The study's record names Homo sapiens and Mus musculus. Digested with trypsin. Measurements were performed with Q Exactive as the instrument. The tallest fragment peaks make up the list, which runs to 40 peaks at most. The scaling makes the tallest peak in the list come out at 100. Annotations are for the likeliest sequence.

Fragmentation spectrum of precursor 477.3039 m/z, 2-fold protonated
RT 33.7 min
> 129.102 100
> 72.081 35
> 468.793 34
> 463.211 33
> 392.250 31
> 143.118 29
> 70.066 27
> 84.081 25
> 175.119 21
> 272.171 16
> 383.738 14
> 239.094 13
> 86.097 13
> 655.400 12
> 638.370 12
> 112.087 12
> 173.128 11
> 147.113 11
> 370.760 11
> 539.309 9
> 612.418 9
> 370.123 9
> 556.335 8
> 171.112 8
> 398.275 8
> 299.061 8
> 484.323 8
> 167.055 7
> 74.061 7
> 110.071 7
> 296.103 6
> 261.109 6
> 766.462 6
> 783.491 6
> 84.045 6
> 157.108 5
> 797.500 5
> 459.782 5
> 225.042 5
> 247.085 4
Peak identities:
immonium P 70.066
immonium V 72.081
immonium Q-NH3 84.045
immonium K-NH3 84.081
immonium L/I 86.097
immonium R-NH3 112.087
a2 143.118
y1-H2O 157.108
b2 171.112
y1 175.119
y2 272.171
y6-NH3++ 383.738
y6++ 392.250
b4 398.275
prec-NH3++ 468.793
y4-NH3 539.309
y4 556.335
y5-NH3 638.370
y5 655.400
y6-NH3 766.462
y6 783.491
Sequences that fit:
#1 GIKVQRPR - 99%
Monoisotopic mass: 952.5930 Da
Error: +0.2 ppm
Backbone bonds with an ion: 5 of 7
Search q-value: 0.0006
Neutral mass: 952.593 Da
Order not fixed by the main ion series: G1-I2, Q5-R6